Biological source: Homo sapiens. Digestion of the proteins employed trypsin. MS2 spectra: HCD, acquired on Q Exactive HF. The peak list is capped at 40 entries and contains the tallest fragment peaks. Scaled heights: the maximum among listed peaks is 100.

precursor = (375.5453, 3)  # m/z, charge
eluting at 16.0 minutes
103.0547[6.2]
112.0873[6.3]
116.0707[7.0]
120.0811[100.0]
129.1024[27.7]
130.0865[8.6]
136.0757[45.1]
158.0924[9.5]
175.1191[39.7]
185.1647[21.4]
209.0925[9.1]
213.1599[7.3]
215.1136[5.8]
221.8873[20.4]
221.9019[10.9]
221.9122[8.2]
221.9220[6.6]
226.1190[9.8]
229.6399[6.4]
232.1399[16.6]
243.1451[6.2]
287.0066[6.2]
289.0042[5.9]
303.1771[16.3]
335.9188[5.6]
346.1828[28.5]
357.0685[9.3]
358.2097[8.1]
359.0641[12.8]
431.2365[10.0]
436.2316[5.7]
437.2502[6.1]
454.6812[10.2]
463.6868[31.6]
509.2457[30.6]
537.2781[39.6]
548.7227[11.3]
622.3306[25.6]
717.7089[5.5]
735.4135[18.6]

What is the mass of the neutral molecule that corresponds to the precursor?
Using (m/z − 1.00728) × 3, the mass is 1123.614 Da.

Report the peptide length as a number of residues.
9 residues long.

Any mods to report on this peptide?
None.

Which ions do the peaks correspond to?
175.12	y1 +R
232.14	y2 +G
346.18	y3 +N
509.25	y4 +Y
622.33	y5 +L
735.41	y6 +L
158.09	y1-NH3
215.11	y2-NH3
243.15	b4-H2O++
112.09	R-NH3 immonium
120.08	F immonium
136.08	Y immonium

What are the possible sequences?
FNKLLYNGR, 99%

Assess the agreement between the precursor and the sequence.
Against the calculated m/z of 375.5452, the error is +0.2 ppm.